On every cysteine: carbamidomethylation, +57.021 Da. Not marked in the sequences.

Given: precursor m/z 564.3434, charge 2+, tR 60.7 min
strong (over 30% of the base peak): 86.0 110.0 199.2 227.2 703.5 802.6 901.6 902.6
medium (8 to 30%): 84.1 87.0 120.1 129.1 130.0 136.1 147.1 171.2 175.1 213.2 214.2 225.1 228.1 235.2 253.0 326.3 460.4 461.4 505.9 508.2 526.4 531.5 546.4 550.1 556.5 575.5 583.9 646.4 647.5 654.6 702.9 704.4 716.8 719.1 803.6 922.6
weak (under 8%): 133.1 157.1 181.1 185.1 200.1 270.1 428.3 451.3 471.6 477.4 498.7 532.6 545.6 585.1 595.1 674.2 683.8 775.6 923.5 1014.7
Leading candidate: ILVVGADALTR
Conf.: very strong
Modifications: none
Intensity explained: 49%
Protein match: Beta-ketoacyl-acyl carrier protein synthase III, putative (TGME49_231890, S8F632)
Protein's organism: Toxoplasma gondii
Precursor neutral mass: 1126.672 Da
Identified fragments: 703.5 [y7]; 227.2 [b2]; 802.6 [y8]; 901.6 [y9]; 199.2 [a2]; 902.6 [y9 iso1]; 326.3 [b3]; 803.6 [y8 iso1]; 704.4 [y7 iso1]; 646.4 [y6]; 175.1 [y1]; 460.4 [y4]; 575.5 [y5]; 647.5 [y6 iso1]; 451.3 [y9++]; 1014.7 [y10]

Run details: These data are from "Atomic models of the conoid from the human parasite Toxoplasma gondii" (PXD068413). This one is from Toxoplasma gondii. enzyme=trypsin. Measured on Orbitrap Eclipse. Fragments were measured at unit resolution, so match them within 0.5 m/z.